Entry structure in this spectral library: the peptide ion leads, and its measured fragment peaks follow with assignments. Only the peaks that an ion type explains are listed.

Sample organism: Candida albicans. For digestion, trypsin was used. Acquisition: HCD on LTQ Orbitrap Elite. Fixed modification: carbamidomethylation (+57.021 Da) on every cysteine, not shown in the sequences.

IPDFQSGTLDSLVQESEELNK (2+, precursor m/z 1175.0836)
[101.072, 24%] (imm Q)
[120.081, 65%] (imm F)
[129.103, 100%] (y1-H2O+)
[130.087, 19%] (y1-NH3+)
[147.114, 41%] (y1+)
[183.151, 26%] (a2+)
[185.094, 18%] (PD-CO internal)
[211.145, 25%] (b2+)
[213.089, 100%] (PD internal)
[217.083, 26%] (ES internal)
[228.135, 22%] (VQ internal)
[244.131, 25%] (y2-NH3+)
[258.110, 20%] (QE internal)
[261.158, 79%] (y2+)
[326.173, 39%] (b3+)
[360.158, 59%] (PDF internal)
[374.242, 45%] (y3+)
[473.241, 35%] (b4+)
[488.216, 95%] (PDFQ internal)
[503.284, 38%] (y4+)
[575.247, 28%] (PDFQS internal)
[601.299, 41%] (b5+)
[632.330, 23%] (y5+)
[719.359, 64%] (y6+)
[828.395, 28%] (b8-H2O+)
[830.385, 23%] (y7-H2O+)
[846.400, 21%] (b8+)
[848.403, 43%] (y7+)
[959.436, 25%] (y8-NH3+)
[976.475, 52%] (y8+)
[1074.509, 33%] (b10+)
[1075.516, 55%] (y9+)
[1110.034, 18%] (y20-NH3++)
[1118.532, 36%] (y20++)
[1143.550, 17%] (b11-H2O+)
[1166.584, 19%] (p-NH3++)
[1188.589, 21%] (y10+)
[1257.613, 20%] (b12-NH3+)
[1275.630, 47%] (y11+)
[1373.693, 24%] (b13+)
[1374.694, 29%] (b13+ isotope)
[1390.654, 44%] (y12+)
[1503.753, 25%] (y13+)
[1604.819, 23%] (y14+)
[1630.769, 20%] (b15+)
[1661.816, 32%] (y15+)
[1731.826, 22%] (y16-NH3+)
[1748.861, 63%] (y16+)
Certainty: 0.99